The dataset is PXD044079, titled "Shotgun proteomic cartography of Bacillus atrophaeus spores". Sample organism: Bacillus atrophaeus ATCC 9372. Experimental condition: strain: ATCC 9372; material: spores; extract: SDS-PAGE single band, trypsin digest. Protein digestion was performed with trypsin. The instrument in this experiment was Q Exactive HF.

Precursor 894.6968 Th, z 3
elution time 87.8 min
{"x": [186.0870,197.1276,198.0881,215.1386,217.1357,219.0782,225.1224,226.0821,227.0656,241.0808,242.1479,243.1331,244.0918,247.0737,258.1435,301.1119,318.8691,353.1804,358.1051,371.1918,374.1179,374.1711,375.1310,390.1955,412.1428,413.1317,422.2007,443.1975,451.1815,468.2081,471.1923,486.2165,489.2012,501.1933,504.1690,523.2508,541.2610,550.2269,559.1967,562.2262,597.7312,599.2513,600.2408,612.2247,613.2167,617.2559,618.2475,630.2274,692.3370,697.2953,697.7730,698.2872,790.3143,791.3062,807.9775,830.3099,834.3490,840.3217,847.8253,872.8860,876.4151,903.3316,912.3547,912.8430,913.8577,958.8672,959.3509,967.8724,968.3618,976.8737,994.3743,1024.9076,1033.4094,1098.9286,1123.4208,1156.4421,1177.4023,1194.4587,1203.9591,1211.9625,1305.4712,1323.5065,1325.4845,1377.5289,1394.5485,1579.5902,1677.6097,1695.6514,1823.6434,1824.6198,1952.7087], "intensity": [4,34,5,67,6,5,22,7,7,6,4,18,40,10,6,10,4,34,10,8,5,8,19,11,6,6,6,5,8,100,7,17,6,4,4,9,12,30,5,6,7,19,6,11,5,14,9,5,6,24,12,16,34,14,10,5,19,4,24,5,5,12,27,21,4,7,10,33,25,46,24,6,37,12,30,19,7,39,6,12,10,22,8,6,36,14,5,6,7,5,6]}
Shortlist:
  EIQDMIEEDGQAEAEC[Carbamidomethyl]HFC[Carbamidomethyl]NEK | very strong, 99%
Molecular formula: C108H164N30O44S3
Error: +0.2 ppm
Bond coverage: 18 of 21
Protein: 33 kDa chaperonin (hslO, A0ABM5M3H8)
Order taken from the database: E1-I2, G10-Q11, E21-K22
Matched peaks: y3 390.1955; y4 550.2269; y5 697.2953; y6 834.3490; y7 994.3743; y8 1123.4208; y9 1194.4587; y9^2 597.7312; y10 1323.5065; y11 1394.5485; y11^2 697.7730; y13^2 790.3143; y14^2 847.8253; y15^2 912.3547; y16 1952.7087; y16^2 976.8737; y17^2 1033.4094; y18^2 1098.9286; y19^2 1156.4421; b2 243.1331; b3 371.1918; b4 486.2165; b5 617.2559; b20^2 1203.9591; y2-H2O 258.1435; y11-NH3 1377.5289; y14-NH3 1677.6097; y15-H2O^2 903.3316; y16-H2O^2 967.8724; y16-NH3^2 968.3618; y17-NH3^2 1024.9076; y20-NH3^2 1211.9625; b2-H2O 225.1224; b3-H2O 353.1804; b4-H2O 468.2081; b5-H2O 599.2513; a2 215.1386; GQ internal 186.0870; DM-CO internal 219.0782; IQ internal 242.1479; QD internal 244.0918; DM internal 247.0737; DGQ internal 301.1119; EED internal 374.1179; MIE internal 374.1711; QDM internal 375.1310; DMIE internal 489.2012